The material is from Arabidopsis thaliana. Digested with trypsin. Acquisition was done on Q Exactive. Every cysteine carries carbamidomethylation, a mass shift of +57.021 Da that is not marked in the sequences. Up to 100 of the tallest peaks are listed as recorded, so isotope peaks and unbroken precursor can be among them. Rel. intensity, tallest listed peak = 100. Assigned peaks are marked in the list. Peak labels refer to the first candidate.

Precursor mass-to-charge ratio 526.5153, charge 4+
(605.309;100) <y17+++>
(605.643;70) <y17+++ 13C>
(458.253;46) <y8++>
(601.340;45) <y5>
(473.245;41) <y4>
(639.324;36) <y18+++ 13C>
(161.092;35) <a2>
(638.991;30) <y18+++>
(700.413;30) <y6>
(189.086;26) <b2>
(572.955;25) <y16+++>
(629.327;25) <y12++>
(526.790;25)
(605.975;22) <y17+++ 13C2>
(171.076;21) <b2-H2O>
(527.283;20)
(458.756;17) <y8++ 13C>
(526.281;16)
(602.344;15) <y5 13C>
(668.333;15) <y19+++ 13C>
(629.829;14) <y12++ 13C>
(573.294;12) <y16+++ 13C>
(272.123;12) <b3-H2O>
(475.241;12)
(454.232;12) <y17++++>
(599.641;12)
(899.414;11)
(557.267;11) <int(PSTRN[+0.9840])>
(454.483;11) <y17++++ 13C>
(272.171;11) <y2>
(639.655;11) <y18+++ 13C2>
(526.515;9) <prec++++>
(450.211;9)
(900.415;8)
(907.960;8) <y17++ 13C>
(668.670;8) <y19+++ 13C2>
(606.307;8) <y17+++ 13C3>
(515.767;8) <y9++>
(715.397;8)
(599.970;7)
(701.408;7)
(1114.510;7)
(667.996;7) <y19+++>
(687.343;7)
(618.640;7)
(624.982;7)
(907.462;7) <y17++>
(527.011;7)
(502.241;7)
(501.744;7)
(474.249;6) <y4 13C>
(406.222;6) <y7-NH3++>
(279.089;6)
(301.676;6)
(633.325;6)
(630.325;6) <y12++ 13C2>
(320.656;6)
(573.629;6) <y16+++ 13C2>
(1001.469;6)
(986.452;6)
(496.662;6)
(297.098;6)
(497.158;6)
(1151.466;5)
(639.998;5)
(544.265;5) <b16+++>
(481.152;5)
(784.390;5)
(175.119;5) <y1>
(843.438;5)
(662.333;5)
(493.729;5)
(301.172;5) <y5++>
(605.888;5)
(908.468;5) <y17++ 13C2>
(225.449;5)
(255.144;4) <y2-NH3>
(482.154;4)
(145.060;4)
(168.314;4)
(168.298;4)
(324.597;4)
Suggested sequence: TSTPSTRN[+0.9840]GAVDSQVKSNPR [fairly high, 90%]
PTMs: deamidation on N8
Monoisotopic mass: 2102.0352 Da
Precursor mass error: -1.5 ppm
Explained intensity: 73%
Bonds covered: 12 of 19
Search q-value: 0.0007
Precursor neutral mass: 2102.032 Da